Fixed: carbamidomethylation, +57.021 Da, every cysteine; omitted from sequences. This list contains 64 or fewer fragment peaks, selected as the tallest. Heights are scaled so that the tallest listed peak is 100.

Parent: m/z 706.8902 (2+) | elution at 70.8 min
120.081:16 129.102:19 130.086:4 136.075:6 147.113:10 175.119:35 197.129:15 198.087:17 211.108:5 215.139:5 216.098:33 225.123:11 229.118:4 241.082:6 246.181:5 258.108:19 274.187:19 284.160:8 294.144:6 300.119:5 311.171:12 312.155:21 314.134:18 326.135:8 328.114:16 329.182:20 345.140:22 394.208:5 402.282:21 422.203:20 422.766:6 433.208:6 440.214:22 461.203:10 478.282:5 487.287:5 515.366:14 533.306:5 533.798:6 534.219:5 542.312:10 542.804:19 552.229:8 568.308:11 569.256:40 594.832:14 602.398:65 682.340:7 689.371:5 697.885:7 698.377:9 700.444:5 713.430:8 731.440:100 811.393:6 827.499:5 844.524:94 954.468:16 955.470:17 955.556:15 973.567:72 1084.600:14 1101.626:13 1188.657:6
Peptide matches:
#1 [-17.0265]-QLSQELESLKVR - almost certain, 99%
PTMs: cyclisation to pyroglutamate on the N-terminus | Molecular formula: C61H105N17O21 | Calculated mass: 1411.7671 Da | Protein: Filamin A-interacting protein 1-like (FILIP1L, Q4L180) | Protein positions: 457-468 | Precursor neutral mass: 1411.766 Da | Residues the ladder does not order: Q1-L2
Interpreted peaks: y1 = 175.119, a2 = 197.129, int SQ-H2O = 198.087, int SQ = 216.098, b2 = 225.123, int QE = 258.108, y2 = 274.187, a3 = 284.160, b3-H2O = 294.144, int LSQ-H2O = 311.171, b3 = 312.155, int LSQ = 329.182, int SQE = 345.140, y3 = 402.282, b4-H2O = 422.203, y7^2 = 422.766, b4 = 440.214, y8-H2O^2 = 478.282, y8^2 = 487.287, y4 = 515.366, y9-H2O^2 = 542.312, y9-NH3^2 = 542.804, b5-NH3 = 552.229, b5 = 569.256, y10^2 = 594.832, y5 = 602.398, b6 = 682.340, precursor-H2O^2 = 697.885, precursor-NH3^2 = 698.377, y6-H2O = 713.430, y6 = 731.440, y7-NH3 = 827.499, y7 = 844.524, y8-H2O = 955.556, y8 = 973.567, y9-NH3 = 1084.600, y9 = 1101.626, y10 = 1188.657

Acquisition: This sample is of Homo sapiens origin. Sample conditions: clinical group: histologically normal; time: fetal; material: gut; extract: basic reversed-phase peptide fractionation; method: basic reversed-phase fractionation, LTQ Orbitrap Elite; fraction: 07. Digestion of the proteins employed trypsin. Method used for fragmentation: HCD.